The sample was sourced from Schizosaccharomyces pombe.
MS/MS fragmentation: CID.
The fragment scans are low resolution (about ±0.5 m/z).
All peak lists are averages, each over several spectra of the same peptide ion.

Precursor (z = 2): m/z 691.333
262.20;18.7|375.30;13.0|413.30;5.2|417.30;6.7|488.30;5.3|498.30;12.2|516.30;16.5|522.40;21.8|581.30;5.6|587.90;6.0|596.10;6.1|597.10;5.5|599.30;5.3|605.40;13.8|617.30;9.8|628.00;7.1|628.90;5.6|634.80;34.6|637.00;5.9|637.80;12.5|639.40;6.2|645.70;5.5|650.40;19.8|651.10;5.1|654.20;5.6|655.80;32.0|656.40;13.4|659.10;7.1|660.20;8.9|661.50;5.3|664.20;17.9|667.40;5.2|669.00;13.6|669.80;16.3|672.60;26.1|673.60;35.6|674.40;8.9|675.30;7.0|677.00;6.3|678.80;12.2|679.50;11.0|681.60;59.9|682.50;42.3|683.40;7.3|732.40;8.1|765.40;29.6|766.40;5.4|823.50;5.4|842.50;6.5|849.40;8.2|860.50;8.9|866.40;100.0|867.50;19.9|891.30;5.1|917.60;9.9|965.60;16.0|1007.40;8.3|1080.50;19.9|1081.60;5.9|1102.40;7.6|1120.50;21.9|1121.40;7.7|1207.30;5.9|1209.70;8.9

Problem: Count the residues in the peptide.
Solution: Its length is 12 residues.

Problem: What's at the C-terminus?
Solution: R (arginine).

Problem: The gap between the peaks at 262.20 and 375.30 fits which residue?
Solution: The residue matching the gap of 113.10 is leucine or isoleucine (L/I), residue mass 113.08.

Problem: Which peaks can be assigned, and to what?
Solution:
ion	m/z
y2	262.20
y3	375.30
y4	522.40
y5	650.40
y6	765.40
y7	866.40
y8	965.60
y9	1080.50
y10	1209.70
y10^2+	605.40
b4	417.30
b5	516.30
b6	617.30
b7	732.40
b8	860.50
b9	1007.40
b10	1120.50
y7-17	849.40
b5-18	498.30
b6-18	599.30
b8-18	842.50
a5	488.30
y6 13C	766.40
y7 13C	867.50
y9 13C	1081.60
b10 13C	1121.40

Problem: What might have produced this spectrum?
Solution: TAEDVTDQFLSR
Confidence in the match: high, 99%
Alternative assignments: none in contention

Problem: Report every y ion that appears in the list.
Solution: y2, y3, y4, y5, y6, y7, y8, y9 and y10.

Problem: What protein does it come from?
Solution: Protein kinase domain-containing protein ppk3 (ppk3, O13733), residues 516 to 527.